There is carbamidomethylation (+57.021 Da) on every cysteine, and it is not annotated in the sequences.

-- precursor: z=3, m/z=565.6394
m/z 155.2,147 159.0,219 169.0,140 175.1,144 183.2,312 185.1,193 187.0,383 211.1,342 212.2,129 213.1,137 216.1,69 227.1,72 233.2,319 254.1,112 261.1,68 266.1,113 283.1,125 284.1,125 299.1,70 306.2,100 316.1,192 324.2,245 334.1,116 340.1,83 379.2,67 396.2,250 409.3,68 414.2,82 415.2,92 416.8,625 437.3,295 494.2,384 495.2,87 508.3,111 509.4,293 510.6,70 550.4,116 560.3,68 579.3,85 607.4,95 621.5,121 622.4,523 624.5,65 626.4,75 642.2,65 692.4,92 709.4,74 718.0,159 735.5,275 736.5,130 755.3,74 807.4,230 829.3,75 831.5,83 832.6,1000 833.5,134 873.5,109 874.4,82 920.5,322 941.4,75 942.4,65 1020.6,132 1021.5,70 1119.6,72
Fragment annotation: 155.2 (y1), 494.2 (y4), 607.4 (y5), 873.5 (y7), 437.3 (y7^2), 1020.6 (y8), 1119.6 (y9), 560.3 (y9^2), 718.0 (y11^2), 261.1 (b2), 266.1 (y2-H2O), 379.2 (y3-H2O), 941.4 (b7-H2O), 233.2 (a2), 159.0 (imm W), 495.2 (y4+i), 1021.5 (y8+i)
Top hit: IFWEVFHELPLEK[Label:13C(6)15N(2)] - almost certain, 99%
Modifications: a heavy SILAC label on K13
Monoisotopic mass: 1693.8959 Da
Precursor error: +0.3 ppm
Matched intensity: 23%
Backbone bonds with an ion: 7 of 12
Protein's organism: Homo sapiens
Observed mass: 1693.896 Da

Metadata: Origin (species): Homo sapiens. Instrument = Orbitrap Fusion. Fragment masses are of low resolution, good to about 0.5 m/z.